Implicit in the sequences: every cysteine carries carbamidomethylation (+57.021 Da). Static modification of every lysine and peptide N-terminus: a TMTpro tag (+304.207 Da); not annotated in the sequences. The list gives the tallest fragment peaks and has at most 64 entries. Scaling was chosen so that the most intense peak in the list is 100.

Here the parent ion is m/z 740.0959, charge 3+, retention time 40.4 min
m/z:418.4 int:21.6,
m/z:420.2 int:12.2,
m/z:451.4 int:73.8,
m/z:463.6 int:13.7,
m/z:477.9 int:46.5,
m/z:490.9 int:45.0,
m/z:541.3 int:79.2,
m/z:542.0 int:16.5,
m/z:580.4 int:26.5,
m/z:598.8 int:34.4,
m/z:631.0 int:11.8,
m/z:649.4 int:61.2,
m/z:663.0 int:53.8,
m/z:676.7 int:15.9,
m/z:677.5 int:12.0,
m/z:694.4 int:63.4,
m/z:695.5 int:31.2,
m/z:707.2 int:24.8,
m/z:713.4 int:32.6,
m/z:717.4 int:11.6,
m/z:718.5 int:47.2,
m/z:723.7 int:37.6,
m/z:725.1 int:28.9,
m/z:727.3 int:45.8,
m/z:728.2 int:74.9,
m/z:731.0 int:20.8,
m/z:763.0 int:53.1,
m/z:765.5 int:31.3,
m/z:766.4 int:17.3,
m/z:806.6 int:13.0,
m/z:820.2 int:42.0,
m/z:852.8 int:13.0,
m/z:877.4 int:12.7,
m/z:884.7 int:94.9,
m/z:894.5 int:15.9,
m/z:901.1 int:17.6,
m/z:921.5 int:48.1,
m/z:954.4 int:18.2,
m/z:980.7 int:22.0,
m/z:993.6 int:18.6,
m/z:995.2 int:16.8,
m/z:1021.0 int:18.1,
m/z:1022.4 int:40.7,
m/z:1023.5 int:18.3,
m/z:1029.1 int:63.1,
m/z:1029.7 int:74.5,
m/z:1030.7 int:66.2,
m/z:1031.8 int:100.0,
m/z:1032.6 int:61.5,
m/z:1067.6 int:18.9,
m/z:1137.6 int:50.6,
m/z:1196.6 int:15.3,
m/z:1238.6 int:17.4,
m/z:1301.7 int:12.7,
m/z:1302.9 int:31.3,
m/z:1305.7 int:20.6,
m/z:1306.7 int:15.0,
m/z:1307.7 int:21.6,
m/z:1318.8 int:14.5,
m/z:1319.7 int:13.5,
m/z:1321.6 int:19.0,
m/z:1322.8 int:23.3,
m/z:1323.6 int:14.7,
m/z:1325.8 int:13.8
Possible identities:
#1 LSTEADTDTPKK	almost certain, 99%
PTMs: only the fixed ones | Chemical formula: C78[13C]21H167N17[15N]6O32 | Share of listed intensity explained: 27% | Protein: Histone-lysine N-methyltransferase SETD2 (SETD2, Q9BYW2) | Protein positions: 1864-1875 | Protein's organism: Homo sapiens
Explained peaks: b1+ 418.4, y1+ 451.4, y3++ 490.9, y6++ 649.4, y7++ 707.2, b4-H2O+ 717.4, b5+ 806.6, b11++ 884.7, y11++ 901.1, b6+ 921.5, y3+ 980.7, b7+ 1022.4, b7+ isotope 1023.5, b8+ 1137.6, y5+ 1196.6, b9+ 1238.6

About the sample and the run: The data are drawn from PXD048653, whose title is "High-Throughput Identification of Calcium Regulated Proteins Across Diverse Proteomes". Source organism: Homo sapiens. Recorded for this sample: strain: HEK293T; material: cell lysate, soluble fraction after heating; treatment: thermal gradient 42-62 °C (PISA); fraction: 3. Digestion enzyme: trypsin. Run on Orbitrap Eclipse, fragmented with CID. Fragment masses are of low resolution, good to about 0.5 m/z.